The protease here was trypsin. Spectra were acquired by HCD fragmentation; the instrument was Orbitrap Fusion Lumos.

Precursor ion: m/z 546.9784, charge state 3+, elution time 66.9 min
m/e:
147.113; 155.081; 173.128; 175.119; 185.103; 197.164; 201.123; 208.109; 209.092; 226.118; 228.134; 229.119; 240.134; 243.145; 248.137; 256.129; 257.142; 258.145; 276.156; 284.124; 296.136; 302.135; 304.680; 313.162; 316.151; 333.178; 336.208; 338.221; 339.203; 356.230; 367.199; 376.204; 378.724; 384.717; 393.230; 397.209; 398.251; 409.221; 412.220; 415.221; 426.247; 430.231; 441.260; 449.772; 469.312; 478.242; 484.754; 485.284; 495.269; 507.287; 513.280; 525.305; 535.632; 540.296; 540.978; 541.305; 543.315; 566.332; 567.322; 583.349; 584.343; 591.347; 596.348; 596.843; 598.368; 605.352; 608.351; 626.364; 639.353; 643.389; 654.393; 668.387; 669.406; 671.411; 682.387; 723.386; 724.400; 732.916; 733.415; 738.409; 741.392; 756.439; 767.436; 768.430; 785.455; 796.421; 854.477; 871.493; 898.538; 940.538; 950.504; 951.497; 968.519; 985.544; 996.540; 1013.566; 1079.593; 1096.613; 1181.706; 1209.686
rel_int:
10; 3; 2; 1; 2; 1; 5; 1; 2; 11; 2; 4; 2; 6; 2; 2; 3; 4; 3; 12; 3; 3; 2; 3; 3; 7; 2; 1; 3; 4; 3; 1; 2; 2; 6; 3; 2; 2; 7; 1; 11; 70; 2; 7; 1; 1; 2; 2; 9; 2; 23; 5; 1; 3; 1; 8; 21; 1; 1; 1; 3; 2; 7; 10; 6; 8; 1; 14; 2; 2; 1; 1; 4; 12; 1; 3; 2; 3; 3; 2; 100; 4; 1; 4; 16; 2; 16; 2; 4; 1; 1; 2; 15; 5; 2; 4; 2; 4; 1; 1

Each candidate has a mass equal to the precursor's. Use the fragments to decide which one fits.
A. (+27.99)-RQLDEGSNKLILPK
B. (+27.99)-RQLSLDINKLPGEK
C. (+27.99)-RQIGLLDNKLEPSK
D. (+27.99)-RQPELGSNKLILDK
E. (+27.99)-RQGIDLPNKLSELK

B.

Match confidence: 85%
Interpreted peaks: 147.113 y1; 276.156 y2; 333.178 y3; 430.231 y4; 543.315 y5; 671.411 y6; 336.208 y6++; 785.455 y7; 393.230 y7++; 898.538 y8; 449.772 y8++; 1013.566 y9; 507.287 y9++; 185.103 b1; 313.162 b2; 426.247 b3; 513.280 b4; 257.142 b4++; 626.364 b5; 741.392 b6; 854.477 b7; 968.519 b8; 1096.613 b9; 605.352 b10++; 682.387 b12++; 258.145 y2-H2O; 316.151 y3-NH3; 412.220 y4-H2O; 525.305 y5-H2O; 767.436 y7-H2O; 768.430 y7-NH3; 384.717 y7-NH3++; 441.260 y8-NH3++; 996.540 y9-NH3; 296.136 b2-NH3; 409.221 b3-NH3; 495.269 b4-H2O; 248.137 b4-H2O++; 608.351 b5-H2O; 304.680 b5-H2O++; 723.386 b6-H2O; 950.504 b8-H2O; 951.497 b8-NH3; 1079.593 b9-NH3; 540.296 b9-NH3++; 596.348 b10-H2O++; 596.843 b10-NH3++; 398.251 a3; 485.284 a4; 598.368 a5; 540.978 precursor-H2O+++; 541.305 precursor-NH3+++; 155.081 int(PG); 173.128 int(LS-CO); 201.123 int(LS); 228.134 int(IN); 229.119 int(LD); 243.145 int(NK); 284.124 int(PGE); 356.230 int(INK); 397.209 int(LPGE); 469.312 int(INKL)